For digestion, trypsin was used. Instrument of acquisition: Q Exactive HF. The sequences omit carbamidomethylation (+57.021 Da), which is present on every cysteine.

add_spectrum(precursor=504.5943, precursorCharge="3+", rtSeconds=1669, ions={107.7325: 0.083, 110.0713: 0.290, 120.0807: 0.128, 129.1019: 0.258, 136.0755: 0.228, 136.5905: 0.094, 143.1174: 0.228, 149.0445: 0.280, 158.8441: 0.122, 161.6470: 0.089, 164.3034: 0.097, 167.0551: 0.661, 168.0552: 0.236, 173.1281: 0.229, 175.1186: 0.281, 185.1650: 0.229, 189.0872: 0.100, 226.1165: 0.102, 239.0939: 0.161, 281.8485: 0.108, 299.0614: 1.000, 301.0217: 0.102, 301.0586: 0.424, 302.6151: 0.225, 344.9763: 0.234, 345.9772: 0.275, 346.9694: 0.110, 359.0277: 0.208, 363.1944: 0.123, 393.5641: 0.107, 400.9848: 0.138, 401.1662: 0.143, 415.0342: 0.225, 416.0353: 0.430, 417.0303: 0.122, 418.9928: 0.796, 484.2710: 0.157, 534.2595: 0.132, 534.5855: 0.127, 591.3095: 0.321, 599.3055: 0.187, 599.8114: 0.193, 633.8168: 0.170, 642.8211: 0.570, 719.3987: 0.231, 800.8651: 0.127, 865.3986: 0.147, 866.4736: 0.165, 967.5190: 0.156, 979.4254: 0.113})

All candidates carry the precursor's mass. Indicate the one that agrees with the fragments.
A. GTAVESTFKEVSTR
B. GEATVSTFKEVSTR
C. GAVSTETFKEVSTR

GAVSTETFKEVSTR, option C.

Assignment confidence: confident, 99%
Assigned peaks: 120.0807 (Imm-F), 175.1186 (y1), 363.1944 (y3), 484.2710 (y8²⁺), 591.3095 (y5), 599.3055 (y10²⁺), 599.8114 (y10²⁺ 13C), 633.8168 (y11-H2O²⁺), 642.8211 (y11²⁺), 719.3987 (y6), 866.4736 (y7), 967.5190 (y8)